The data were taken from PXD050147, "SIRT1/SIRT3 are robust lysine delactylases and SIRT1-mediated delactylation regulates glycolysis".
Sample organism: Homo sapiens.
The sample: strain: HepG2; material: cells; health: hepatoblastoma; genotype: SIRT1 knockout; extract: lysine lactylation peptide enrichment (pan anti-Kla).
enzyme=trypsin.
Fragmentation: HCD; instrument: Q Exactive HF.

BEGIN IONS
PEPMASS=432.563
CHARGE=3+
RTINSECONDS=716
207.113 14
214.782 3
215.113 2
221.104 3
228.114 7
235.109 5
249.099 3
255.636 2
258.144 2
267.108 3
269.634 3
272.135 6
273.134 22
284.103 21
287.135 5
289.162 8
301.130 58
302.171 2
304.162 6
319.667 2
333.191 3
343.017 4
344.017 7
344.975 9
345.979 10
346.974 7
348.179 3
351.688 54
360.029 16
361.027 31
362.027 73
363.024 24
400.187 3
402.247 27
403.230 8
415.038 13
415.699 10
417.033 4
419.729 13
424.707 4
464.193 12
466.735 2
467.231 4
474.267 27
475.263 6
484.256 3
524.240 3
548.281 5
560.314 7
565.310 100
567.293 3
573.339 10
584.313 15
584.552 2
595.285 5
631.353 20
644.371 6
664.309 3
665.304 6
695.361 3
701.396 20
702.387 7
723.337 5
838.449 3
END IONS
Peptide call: GAK[Lactyl]EHGAVAVER [moderate, 75%]
Measured neutral mass: 1294.667 Da
Peak annotations: y2 304.16, y3 403.23, y4 474.27, y5 573.34, y6 644.37, y7 701.40, y8 838.45, y8(2+) 419.73, y9(2+) 484.26, y10(2+) 584.31, b5 595.29, b7 723.34, y2-NH3 287.14, b4-NH3(2+) 221.10, a5 567.29